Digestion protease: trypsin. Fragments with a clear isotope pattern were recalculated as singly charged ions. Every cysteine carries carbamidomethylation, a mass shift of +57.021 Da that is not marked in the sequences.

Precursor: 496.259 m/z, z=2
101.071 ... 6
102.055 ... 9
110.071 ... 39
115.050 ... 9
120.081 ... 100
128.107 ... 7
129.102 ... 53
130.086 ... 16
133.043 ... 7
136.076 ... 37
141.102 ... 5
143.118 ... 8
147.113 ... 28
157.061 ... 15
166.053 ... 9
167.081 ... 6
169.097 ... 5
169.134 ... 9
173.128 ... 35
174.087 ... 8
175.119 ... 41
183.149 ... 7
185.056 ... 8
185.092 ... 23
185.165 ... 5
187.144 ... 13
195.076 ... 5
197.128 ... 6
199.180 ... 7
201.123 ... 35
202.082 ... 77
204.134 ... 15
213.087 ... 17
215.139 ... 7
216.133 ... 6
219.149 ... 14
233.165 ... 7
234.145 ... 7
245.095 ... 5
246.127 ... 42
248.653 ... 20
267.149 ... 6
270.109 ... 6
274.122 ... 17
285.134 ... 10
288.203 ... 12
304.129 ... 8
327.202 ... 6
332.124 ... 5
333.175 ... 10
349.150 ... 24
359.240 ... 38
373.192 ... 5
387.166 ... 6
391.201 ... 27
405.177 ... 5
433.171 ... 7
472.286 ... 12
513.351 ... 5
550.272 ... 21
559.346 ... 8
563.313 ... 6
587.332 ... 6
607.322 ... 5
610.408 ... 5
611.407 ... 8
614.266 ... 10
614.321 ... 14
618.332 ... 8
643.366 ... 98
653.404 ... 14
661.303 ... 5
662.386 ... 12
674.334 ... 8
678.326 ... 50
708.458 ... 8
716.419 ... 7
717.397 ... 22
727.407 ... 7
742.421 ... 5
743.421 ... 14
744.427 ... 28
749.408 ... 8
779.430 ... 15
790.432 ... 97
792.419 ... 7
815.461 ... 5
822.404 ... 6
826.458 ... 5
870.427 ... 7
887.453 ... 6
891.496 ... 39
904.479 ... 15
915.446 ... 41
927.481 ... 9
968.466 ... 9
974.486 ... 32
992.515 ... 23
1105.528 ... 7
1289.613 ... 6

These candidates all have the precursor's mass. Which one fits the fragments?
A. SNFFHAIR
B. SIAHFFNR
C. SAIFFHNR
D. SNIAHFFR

The answer is A.

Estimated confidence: 0.99
Labelled peaks: y1 (175.12) | y2 (288.20) | y3 (359.24) | y4^2 (248.65) | y5 (643.37) | y6 (790.43) | y7 (904.48) | b2 (202.08) | b3 (349.15) | y7-NH3 (887.45) | b2-NH3 (185.06) | b3-NH3 (332.12) | a2 (174.09) | H immonium (110.07) | F immonium (120.08)